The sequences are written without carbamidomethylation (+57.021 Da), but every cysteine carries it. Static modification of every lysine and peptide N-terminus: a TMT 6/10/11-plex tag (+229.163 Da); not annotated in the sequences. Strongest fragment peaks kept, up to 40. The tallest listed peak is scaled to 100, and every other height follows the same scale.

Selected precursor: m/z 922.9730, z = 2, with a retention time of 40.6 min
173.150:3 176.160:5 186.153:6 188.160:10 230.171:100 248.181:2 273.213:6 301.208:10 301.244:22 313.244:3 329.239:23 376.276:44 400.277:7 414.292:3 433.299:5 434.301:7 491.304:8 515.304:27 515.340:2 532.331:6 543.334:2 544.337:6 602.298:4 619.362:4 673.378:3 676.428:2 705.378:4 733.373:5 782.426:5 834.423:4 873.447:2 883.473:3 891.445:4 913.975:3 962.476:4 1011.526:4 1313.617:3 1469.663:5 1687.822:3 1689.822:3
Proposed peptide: VADW[+31.9898]TGATYQDK
Confidence: 90%
Monoisotopic mass: 1843.9358 Da; Error: -2.4 ppm; Bonds covered: 11 of 11; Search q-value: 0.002; Protein: Eukaryotic translation initiation factor 3 subunit D (Eif3d, O70194); Residues: 42-53; Species: Mus musculus; Residues whose order the peaks leave open: none
Assigned peaks:
173.150 3 ?
176.160 5 ?
186.153 6 ?
188.160 10 ?
230.171 100 cleaved tag
248.181 2 ?
273.213 6 ?
301.208 10 ?
301.244 22 a1
313.244 3 ?
329.239 23 b1
376.276 44 y1
400.277 7 b2
414.292 3 ?
433.299 5 ?
434.301 7 ?
491.304 8 y2
515.304 27 b3
515.340 2 ?
532.331 6 ?
543.334 2 ?
544.337 6 ?
602.298 4 ?
619.362 4 y3
673.378 3 ?
676.428 2 ?
705.378 4 a4
733.373 5 b4
782.426 5 y4
834.423 4 b5
873.447 2 ?
883.473 3 y5
891.445 4 b6
913.975 3 prec-H2O²⁺
962.476 4 b7
1011.526 4 y7
1313.617 3 y9-NH3
1469.663 5 ?
1687.822 3 ?
1689.822 3 ?

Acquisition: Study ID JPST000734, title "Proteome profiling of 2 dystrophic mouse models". The material is from Mus musculus. Experimental condition: strain: C57BL/6 background; material: tibialis anterior muscle; health: mixed: healthy and Duchenne muscular dystrophy models; time: 80 weeks of age; multiplexed genotypes: wild type, mdx, mdx52 (3 mice each); fraction: IEF fraction 27. Proteins were cut into peptides with trypsin. Acquisition details: instrument Q Exactive, fragmentation HCD.